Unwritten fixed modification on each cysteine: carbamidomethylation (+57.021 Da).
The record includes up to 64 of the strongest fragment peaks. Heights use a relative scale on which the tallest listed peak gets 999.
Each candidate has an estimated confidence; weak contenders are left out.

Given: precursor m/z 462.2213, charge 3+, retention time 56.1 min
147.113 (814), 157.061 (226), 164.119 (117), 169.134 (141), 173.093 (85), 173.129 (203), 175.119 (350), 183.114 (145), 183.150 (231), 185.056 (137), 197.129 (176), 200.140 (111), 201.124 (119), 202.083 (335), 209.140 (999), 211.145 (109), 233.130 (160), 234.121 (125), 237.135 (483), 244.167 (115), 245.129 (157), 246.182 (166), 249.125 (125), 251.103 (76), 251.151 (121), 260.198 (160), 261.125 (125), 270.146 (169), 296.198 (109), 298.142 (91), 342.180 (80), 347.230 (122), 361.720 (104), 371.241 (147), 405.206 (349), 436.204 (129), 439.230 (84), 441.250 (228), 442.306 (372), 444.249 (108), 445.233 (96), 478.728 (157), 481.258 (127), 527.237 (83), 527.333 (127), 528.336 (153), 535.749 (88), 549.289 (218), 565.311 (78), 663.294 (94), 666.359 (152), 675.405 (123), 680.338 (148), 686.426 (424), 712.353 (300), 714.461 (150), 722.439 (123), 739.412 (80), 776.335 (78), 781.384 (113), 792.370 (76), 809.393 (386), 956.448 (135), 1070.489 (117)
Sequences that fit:
1. SNINFEDRFDK - firm, 99%
Mods: none; Precursor error: +0.1 ppm; Bond coverage: 6 of 10; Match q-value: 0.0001; Order not shown by the fragments: S1-N2, F5-E6, R8-D10
Matched peaks: 147.113 (y1) | 185.056 (b2-NH3) | 202.083 (b2) | 298.142 (b3-NH3) | 342.180 (internal NIN) | 478.728 (y7^2) | 527.237 (y8-NH3^2) | 535.749 (y8^2) | 565.311 (y4) | 680.338 (y5) | 956.448 (y7) | 1070.489 (y8)

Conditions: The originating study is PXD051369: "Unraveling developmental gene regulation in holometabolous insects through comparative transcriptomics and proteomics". Species of origin: Bombyx mori. Sample details: material: whole animal; time: pupa, day 3 post-pupation; stage: pupa. Protease used: trypsin. MS/MS on Orbitrap Exploris 480, fragmentation by HCD.